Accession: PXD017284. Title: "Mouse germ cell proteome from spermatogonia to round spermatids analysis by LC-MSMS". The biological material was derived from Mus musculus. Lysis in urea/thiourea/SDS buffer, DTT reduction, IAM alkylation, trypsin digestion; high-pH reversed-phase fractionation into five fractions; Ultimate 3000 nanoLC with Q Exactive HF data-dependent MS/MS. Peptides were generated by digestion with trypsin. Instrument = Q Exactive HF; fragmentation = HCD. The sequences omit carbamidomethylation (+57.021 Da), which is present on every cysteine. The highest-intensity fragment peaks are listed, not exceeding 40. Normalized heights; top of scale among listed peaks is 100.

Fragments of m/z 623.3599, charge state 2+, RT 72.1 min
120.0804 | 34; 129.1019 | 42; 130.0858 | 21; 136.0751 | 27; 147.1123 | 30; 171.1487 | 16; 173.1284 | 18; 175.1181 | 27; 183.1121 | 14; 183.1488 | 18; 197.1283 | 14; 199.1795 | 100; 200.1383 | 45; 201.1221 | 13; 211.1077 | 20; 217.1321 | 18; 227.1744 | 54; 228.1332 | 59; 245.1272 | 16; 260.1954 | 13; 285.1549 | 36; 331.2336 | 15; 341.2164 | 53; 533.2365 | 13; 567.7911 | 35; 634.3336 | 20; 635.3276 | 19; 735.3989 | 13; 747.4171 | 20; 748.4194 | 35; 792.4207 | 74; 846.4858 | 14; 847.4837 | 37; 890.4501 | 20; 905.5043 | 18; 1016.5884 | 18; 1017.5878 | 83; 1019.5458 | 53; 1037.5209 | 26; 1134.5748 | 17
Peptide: LLNIGFQEALK - high, 99%
PTMs: none
Elemental formula: C58H96N14O16
Precursor error: -6.1 ppm
Explained intensity: 46%
Bond coverage: 7 of 10
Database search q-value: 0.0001
Organism: Mus musculus
Precursor neutral mass: 1244.705 Da
Peak labels: 199.1795: a2, 792.4207: y7, 227.1744: b2, 341.2164: b3, 1019.5458: y9, 129.1019: y1-H2O, 285.1549: int(NIG), 120.0804: imm(F), 147.1123: y1, 130.0858: y1-NH3, 905.5043: y8, 331.2336: y3, 260.1954: y2, 735.3989: y6